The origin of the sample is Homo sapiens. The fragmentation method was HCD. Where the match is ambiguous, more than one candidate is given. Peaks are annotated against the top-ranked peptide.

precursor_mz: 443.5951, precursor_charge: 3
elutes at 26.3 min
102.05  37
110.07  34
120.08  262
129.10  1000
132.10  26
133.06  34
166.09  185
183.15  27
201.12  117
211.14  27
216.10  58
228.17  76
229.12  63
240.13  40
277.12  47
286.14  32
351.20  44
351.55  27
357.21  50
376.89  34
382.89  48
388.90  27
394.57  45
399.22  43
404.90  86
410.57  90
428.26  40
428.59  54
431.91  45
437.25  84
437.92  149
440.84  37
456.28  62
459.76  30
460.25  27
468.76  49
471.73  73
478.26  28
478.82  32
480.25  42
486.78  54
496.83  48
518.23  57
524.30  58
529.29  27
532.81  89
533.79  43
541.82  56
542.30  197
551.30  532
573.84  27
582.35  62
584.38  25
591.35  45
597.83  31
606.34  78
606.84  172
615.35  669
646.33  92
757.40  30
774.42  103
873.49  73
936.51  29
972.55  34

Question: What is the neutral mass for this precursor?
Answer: In daltons, 1327.763, from (m/z − 1.00728) × 3.

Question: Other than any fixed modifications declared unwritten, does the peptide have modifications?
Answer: The answer is no.

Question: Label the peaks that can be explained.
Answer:
- y1 +F, 166.09
- y4 +HSQ, 518.23
- y5 +K, 646.33
- y6 +K, 774.42
- y7 +V, 873.49
- y7^2+, 437.25
- y8 +V, 972.55
- y8^2+, 486.78
- y9^2+ +E, 551.30
- y10^2+ +K, 615.35
- y10^3+, 410.57
- b2 +VK, 228.17
- b3 +E, 357.21
- b4 +V, 456.28
- b10^2+, 582.35
- y2-17, 277.12
- y6-17, 757.40
- y8-17^2+, 478.26
- y9-18^2+, 542.30
- y10-18^2+, 606.34
- y10-17^2+, 606.84
- b2-17, 211.14
- b10-17^2+, 573.84
- p-17^3+, 437.92
- internal EV-28, 201.12
- internal SQ, 216.10
- internal EV, 229.12
- imm E, 102.05
- imm H, 110.07
- imm F, 120.08

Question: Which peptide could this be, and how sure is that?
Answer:
- VKEVVKKHSQF, probability 99%